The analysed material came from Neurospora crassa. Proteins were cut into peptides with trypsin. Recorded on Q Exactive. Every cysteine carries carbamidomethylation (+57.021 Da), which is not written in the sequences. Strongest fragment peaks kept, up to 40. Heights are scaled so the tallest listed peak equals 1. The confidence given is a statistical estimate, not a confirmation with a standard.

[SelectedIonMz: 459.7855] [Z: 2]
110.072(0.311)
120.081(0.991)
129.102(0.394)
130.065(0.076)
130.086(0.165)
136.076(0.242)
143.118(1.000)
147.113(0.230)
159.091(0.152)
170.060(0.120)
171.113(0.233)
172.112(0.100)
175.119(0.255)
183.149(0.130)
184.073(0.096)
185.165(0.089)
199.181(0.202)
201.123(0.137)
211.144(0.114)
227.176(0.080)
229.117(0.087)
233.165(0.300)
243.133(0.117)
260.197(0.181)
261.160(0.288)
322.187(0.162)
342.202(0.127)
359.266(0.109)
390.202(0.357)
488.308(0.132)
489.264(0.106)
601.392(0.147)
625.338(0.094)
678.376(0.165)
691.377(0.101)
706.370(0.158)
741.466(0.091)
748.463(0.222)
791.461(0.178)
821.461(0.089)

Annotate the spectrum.
y1 +K 147.113, y2 +L 260.197, y3 +V 359.266, y4 +E 488.308, y5 +L 601.392, y6 +F 748.463, b2 +AV 171.113, y1-H2O 129.102, y1-NH3 130.086, a2 143.118, internal EV-CO 201.123, internal EV 229.117, internal FL-CO 233.165, internal LE 243.133, internal FL 261.160, internal LEV 342.202, internal FLE 390.202, imm F 120.081

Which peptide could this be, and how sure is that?
AVFLEVLK
P(correct): 0.99
Other contenders: n/a

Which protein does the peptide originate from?
Nucleoporin NUP188 (NCU00199, Q7RXM6), residues 530 to 537.